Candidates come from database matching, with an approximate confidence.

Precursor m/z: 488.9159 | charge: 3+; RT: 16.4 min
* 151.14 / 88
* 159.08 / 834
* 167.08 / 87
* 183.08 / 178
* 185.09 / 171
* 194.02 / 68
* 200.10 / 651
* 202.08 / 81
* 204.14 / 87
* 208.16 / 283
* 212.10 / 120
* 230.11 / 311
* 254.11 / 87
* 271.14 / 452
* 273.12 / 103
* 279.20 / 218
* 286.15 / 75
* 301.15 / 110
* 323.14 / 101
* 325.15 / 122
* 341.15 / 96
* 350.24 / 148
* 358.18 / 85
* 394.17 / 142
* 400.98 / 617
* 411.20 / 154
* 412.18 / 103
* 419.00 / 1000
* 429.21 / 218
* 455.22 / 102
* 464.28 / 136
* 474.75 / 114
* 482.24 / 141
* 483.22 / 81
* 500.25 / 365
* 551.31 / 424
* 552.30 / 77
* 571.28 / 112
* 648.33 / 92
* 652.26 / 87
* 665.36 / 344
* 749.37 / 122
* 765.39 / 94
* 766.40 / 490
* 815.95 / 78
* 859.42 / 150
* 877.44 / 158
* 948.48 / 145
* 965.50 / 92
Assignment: SAAQAAAQTNSNAAGK[Label:2H(4)]
Posterior probability: 99%
Also possible: none
PTMs: a SILAC label on K16
Share of listed intensity explained: 65%
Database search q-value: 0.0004
Protein match: SERPINE1 mRNA-binding protein 1 (SERBP1, Q8NC51)
Position in protein: 53-68
Residues whose order the peaks leave open: S1-A2
Matched peaks: 151.14 (y_1) | 208.16 (y_2) | 279.20 (y_3) | 350.24 (y_4) | 464.28 (y_5) | 551.31 (y_6) | 665.36 (y_7) | 766.40 (y_8) | 965.50 (y_10) | 159.08 (b_2) | 230.11 (b_3) | 358.18 (b_4) | 429.21 (b_5) | 500.25 (b_6) | 571.28 (b_7) | 648.33 (y_7-NH3) | 749.37 (y_8-NH3) | 877.44 (y_9-NH3) | 948.48 (y_10-NH3) | 212.10 (b_3-H2O) | 341.15 (b_4-NH3) | 411.20 (b_5-H2O) | 412.18 (b_5-NH3) | 482.24 (b_6-H2O) | 483.22 (b_6-NH3) | 200.10 (internal-AQ) | 202.08 (internal-NS) | 271.14 (internal-AAQ) | 273.12 (internal-SNA)

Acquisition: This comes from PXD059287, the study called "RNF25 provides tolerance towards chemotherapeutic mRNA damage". Species: Homo sapiens. Sample details: strain: HAP1; material: cells; dose: 5 µM; time: 4 hours; extract: diGly (ubiquitin remnant) peptide enrichment. Digestion was done with trypsin. Peptides were fragmented with HCD and the spectra were recorded on Q Exactive Plus.